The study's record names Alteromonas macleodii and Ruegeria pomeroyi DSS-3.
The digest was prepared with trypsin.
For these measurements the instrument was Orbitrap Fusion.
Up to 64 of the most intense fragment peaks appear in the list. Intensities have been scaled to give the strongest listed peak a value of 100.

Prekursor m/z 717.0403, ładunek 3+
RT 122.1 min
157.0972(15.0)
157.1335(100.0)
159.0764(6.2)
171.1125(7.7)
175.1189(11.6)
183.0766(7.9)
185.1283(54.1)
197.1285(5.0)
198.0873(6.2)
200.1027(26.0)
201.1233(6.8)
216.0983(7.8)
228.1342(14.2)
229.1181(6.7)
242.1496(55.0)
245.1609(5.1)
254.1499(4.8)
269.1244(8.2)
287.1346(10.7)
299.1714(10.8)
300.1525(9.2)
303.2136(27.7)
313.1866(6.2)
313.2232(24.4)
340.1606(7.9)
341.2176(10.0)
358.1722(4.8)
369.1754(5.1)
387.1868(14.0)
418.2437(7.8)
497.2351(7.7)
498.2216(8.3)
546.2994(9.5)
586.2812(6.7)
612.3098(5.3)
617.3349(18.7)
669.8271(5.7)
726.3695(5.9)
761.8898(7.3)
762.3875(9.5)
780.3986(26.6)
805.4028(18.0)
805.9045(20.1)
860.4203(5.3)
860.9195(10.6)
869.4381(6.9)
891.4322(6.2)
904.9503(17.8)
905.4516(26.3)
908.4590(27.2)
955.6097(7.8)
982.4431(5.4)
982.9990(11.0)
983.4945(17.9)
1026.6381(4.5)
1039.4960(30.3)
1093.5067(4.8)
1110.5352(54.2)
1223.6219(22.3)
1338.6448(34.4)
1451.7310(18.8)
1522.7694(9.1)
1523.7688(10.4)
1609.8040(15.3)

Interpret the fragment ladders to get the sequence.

The precursor's neutral mass is 2148.099 Da, given m/z 717.0403 and charge 3+.

y series (read from the C-terminus; start 19.018, water plus a proton):
y2 303.2136: +284.1958 = maybe K + R; order not shown
y3 418.2437: +115.0301 = D
y4 546.2994: +128.0557 = Q
y5 617.3349: +71.0355 = A
y6 780.3986: +163.0637 = Y
y7 908.4590: +128.0604 = Q
y8 1039.4960: +131.0370 = M
y9 1110.5352: +71.0392 = A
y10 1223.6219: +113.0867 = L/I
y11 1338.6448: +115.0229 = D
y12 1451.7310: +113.0862 = L/I
y13 1522.7694: +71.0384 = A
y14 1609.8040: +87.0346 = S
Whole peptide (MH+) minus the last y ion: 539.30 = an unread stretch

With a proton (1.007) as the starting point, the b ladder from the N-terminus reads:
b2 185.1283: +184.1210 = maybe A + L/I; order not shown
b3 242.1496: +57.0213 = G
b4 341.2176: +99.0680 = V

The complement of y 1609.8040 lies 199.09 from b 341.2176: maybe A + Q; order not shown

Result: {184.1210}GV{199.09}SALDLAMQYAQD{284.1958}, incomplete where a mass is shown. Leu and Ile weigh the same, so both are written L.

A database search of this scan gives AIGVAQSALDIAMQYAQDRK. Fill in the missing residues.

184.1210: AI, 184.121 by calculation
199.09: AQ, 199.096 by calculation
284.1958: RK, 284.196 by calculation
Peptide mass: 2148.100 Da (calculated).

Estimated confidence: almost certain
Marked peaks:
157.0972: int. GV
157.1335: a2
159.0764: int. SA
171.1125: int. IG
185.1283: b2
198.0873: int. QS-H2O
200.1027: int. AQ
201.1233: int. LD-CO
216.0983: int. QS
228.1342: int. GVA
229.1181: int. LD
242.1496: b3
269.1244: int. AQS-H2O
287.1346: int. AQS
299.1714: int. VAQ
300.1525: int. ALD
303.2136: y2
313.2232: a4
341.2176: b4
358.1722: int. AQSA
387.1868: int. SALD
418.2437: y3
546.2994: y4
612.3098: y10 2+
617.3349: y5
669.8271: y11 2+
726.3695: y12 2+
761.8898: y13 2+
762.3875: y6-H2O
780.3986: y6
805.4028: y14 2+
805.9045: y14 2+ isotope
860.4203: y15-H2O 2+
860.9195: y15-NH3 2+
869.4381: y15 2+
891.4322: y7-NH3
904.9503: y16 2+
905.4516: y16 2+ isotope
908.4590: y7
982.9990: y18 2+
983.4945: y18 2+ isotope
1039.4960: y8
1093.5067: y9-NH3
1110.5352: y9
1223.6219: y10
1338.6448: y11
1451.7310: y12
1522.7694: y13
1523.7688: y13 isotope
1609.8040: y14